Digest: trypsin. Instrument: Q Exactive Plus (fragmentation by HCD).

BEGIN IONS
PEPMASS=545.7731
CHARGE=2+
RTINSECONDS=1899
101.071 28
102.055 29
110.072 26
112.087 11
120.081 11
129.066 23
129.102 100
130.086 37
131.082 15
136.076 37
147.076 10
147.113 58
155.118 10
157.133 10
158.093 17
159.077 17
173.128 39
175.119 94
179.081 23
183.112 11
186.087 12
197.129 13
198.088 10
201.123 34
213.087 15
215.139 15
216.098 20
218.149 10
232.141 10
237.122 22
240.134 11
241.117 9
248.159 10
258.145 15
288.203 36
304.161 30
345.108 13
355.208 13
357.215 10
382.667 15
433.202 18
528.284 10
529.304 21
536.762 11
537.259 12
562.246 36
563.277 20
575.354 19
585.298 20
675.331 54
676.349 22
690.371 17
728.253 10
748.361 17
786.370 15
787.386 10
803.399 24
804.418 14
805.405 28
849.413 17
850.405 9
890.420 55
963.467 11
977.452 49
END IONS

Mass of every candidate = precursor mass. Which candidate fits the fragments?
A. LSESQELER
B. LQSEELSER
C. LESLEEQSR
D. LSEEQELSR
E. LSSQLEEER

E (LSSQLEEER).

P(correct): 99%
Annotation:
m/z 101.071: imm. Q
m/z 102.055: imm. E
m/z 112.087: imm. R-NH3
m/z 158.093: y1-NH3
m/z 173.128: a2
m/z 175.119: y1
m/z 183.112: b2-H2O
m/z 201.123: b2
m/z 304.161: y2
m/z 433.202: y3
m/z 529.304: b5
m/z 536.762: parent-H2O++
m/z 537.259: parent-NH3++
m/z 562.246: y4
m/z 675.331: y5
m/z 786.370: y6-NH3
m/z 787.386: b7
m/z 890.420: y7
m/z 977.452: y8